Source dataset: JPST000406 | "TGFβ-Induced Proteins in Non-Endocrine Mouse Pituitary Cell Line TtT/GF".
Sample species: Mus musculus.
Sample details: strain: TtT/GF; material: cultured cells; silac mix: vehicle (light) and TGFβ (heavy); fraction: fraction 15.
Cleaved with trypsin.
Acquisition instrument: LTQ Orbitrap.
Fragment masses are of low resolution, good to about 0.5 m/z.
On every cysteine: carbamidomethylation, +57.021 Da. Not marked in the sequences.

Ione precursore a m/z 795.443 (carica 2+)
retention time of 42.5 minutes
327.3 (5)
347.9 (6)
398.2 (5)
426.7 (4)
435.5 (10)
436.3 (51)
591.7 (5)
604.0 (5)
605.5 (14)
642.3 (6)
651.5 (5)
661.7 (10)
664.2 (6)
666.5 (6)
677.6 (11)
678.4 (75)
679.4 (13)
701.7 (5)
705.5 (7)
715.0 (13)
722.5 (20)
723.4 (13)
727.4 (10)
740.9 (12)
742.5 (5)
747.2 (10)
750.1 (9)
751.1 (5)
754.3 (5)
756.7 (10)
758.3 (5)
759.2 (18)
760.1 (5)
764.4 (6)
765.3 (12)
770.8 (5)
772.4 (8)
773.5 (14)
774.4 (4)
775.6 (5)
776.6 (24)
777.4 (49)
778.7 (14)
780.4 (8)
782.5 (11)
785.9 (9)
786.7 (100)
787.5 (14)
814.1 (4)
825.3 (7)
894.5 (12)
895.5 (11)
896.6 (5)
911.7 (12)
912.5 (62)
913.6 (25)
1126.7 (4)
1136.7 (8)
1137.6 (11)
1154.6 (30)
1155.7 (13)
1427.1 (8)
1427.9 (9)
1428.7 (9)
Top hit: R[Label:13C(6)]PVVTTHDLEAPSR[Label:13C(6)]
Match confidence: tentative, 50%
Next best: none
Explained peaks: {"436.3": "y4", "678.4": "y6", "1427.9": "y13", "912.5": "b8", "1154.6": "b10", "642.3": "b6-H2O", "780.4": "b7-NH3", "894.5": "b8-H2O", "1136.7": "b10-H2O", "1137.6": "b10-NH3", "1126.7": "a10", "786.7": "prec-H2O^2", "679.4": "y6 M+1", "913.6": "b8 M+1", "1155.7": "b10 M+1", "1428.7": "y13 M+1"}